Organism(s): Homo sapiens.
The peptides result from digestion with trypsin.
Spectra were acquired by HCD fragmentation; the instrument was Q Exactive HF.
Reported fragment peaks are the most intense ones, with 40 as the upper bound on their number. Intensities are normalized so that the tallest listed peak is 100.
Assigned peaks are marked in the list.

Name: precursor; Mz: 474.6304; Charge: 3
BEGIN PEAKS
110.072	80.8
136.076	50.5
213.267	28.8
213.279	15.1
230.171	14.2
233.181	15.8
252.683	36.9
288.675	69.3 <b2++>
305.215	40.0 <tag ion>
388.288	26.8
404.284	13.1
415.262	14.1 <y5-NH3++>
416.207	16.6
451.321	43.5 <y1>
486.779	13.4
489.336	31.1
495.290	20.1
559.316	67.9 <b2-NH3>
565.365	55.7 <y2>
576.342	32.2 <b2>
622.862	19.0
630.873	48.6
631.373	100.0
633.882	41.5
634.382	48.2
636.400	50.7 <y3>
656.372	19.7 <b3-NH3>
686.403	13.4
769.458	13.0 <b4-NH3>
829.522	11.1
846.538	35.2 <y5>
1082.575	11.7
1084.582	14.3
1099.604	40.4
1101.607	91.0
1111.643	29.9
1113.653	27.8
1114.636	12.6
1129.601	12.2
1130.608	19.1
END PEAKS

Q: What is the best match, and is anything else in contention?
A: [TMTpro]-RDPLANK[TMTpro]
Certainty: 98%

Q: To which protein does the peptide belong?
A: Dehydrogenase/reductase SDR family member 4 (DHRS4, Q9BTZ2), residues 27 to 33.

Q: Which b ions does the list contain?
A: b2.

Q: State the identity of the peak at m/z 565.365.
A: m/z 565.365 corresponds to y2, i.e. the last 2 residues (NK), charge 1+.